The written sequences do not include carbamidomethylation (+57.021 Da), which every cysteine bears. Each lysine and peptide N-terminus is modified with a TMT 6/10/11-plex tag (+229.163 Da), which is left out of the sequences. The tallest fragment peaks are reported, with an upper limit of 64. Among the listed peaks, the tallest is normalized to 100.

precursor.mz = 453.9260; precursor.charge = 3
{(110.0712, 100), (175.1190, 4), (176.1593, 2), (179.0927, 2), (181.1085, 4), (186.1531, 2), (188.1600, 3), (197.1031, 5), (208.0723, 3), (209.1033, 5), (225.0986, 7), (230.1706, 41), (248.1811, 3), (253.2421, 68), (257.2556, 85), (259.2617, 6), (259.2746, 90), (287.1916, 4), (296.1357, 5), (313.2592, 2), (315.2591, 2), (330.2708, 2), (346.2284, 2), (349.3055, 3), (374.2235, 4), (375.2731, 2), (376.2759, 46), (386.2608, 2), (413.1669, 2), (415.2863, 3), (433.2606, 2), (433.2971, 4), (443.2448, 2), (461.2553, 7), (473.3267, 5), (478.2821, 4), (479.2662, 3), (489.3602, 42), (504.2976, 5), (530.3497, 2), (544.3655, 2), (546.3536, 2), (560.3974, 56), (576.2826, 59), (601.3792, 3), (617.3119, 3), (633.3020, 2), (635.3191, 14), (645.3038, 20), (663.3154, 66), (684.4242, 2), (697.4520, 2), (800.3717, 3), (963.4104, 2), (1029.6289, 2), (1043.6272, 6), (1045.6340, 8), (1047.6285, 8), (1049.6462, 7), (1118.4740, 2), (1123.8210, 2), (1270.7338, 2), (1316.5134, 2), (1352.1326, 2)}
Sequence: GSSN(deam)SHAIK, 99%
PTMs: deamidation on N4
Calculated monoisotopic mass: 1358.7560 Da
Precursor mass error: +0.1 ppm
Share of listed intensity explained: 58%
Backbone bonds with an ion: 8 of 8
Source protein: Small subunit ribosomal protein S5e (MGAL_10B090487, A0A8B6CES0)
Position in protein: 184-192
Protein's organism: Mytilus galloprovincialis
Neutral mass: 1358.756 Da
Order taken from the database: none
Marked peaks:
110.0712,immonium H
181.1085,internal-HA-28
197.1031,internal-SH-28
209.1033,internal-HA
225.0986,internal-SH
230.1706,whole tag
287.1916,b1
296.1357,internal-SHA
346.2284,a2
374.2235,b2
376.2759,y1
433.2606,a3
443.2448,b3-18
461.2553,b3
489.3602,y2
560.3974,y3
576.2826,b4
635.3191,a5
645.3038,b5-18
663.3154,b5
697.4520,y4
800.3717,b6

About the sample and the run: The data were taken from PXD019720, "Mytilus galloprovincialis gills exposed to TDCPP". Sample species: Mytilus galloprovincialis. Sample details: run type: fraction series; material: gills; mixed conditions: control, solvent control (acetone) and TDCPP 10 µg/L at 7 and 28 days; extract: high pH reversed-phase peptide fraction; fraction: fraction 7. Proteins were cut into peptides with trypsin. Run on LTQ Orbitrap Elite.